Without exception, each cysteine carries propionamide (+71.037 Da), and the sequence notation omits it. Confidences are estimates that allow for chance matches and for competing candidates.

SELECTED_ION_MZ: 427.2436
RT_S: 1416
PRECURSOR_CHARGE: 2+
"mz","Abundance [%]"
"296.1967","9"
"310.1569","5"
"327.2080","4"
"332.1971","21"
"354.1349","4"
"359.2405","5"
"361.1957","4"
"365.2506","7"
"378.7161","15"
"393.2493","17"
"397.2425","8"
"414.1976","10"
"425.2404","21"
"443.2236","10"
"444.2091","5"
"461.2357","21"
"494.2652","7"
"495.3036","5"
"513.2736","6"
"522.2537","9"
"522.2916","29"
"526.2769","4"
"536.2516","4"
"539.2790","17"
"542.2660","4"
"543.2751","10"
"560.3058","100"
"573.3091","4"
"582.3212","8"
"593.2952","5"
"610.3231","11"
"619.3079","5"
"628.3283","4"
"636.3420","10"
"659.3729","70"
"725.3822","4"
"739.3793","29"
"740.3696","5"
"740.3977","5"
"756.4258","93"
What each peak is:
y3	332.1971
y4	461.2357
y5	560.3058
y6	659.3729
y7	756.4258
y7^2	378.7161
b4	393.2493
b5	522.2916
b6	636.3420
y4-H2O	443.2236
y4-NH3	444.2091
y5-NH3	543.2751
b6-NH3	619.3079
PVV internal	296.1967
VENA internal	414.1976
PVVE internal	425.2404
PVVEN internal	539.2790
PVVENA internal	610.3231
Call: PPVVENAK
Confidence: 99%
Modified residues: none; Theoretical neutral mass: 852.4705 Da; Backbone bonds with an ion: 6 of 7; Organism: Homo sapiens; Residues whose order the peaks leave open: A7-K8

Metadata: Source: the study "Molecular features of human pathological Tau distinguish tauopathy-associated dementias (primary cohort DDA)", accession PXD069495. Source species: Homo sapiens. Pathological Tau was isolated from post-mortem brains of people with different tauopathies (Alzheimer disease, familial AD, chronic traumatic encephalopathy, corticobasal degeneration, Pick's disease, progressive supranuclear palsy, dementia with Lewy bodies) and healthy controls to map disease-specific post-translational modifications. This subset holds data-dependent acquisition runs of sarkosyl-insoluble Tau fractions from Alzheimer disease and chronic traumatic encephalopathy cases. Recorded for this sample: material: cerebral cortex; clinical group: Alzheimer disease; extract: sarkosyl-insoluble fraction. The peptides come from proteins digested with trypsin. Which instrument? timsTOF Pro.